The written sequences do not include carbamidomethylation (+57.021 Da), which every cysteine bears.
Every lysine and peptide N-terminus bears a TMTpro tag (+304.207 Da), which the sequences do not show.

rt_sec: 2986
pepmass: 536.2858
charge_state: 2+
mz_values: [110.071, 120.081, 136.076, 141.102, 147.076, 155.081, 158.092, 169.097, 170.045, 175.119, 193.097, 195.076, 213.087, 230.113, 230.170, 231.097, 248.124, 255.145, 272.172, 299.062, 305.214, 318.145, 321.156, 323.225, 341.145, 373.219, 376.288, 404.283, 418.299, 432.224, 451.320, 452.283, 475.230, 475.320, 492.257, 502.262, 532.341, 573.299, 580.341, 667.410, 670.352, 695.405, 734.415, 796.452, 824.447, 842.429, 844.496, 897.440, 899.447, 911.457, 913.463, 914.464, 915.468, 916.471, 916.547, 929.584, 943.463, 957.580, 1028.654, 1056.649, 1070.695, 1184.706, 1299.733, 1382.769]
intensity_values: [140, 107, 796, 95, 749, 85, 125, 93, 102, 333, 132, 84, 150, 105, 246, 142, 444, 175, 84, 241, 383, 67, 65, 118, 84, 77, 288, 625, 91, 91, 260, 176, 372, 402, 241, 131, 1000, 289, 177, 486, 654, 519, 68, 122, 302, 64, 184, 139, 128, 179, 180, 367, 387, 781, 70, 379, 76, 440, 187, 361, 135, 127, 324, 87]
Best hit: VAGYETQ
Estimated confidence: 0.95
Molecular formula: C41[13C]7H75N9[15N]2O16
Theoretical neutral mass: 1070.5569 Da
Error: +0.2 ppm
Order not fixed by the main ion series: none
Explained peaks:
- 147.076: y(1)
- 248.124: y(2)
- 404.283: b(1)
- 475.320: b(2)
- 532.341: b(3)
- 695.405: b(4)
- 824.447: b(5)
- 230.113: y(2)-H2O
- 231.097: y(2)-NH3
- 376.288: a(1)
- 667.410: a(4)
- 796.452: a(5)
- 136.076: Y immonium
- 305.214: cleaved tag

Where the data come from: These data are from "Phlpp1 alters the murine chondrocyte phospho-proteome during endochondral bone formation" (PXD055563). The sample was prepared from Mus musculus. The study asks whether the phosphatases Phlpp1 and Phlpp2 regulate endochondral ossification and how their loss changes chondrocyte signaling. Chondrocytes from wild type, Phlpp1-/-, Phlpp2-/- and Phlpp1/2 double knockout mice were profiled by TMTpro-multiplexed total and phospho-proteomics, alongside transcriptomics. Recorded for this sample: material: chondrocytes; extract: total protein (unenriched); fraction: 07. Peptides were generated by digestion with trypsin. Instrument = Orbitrap Fusion Lumos.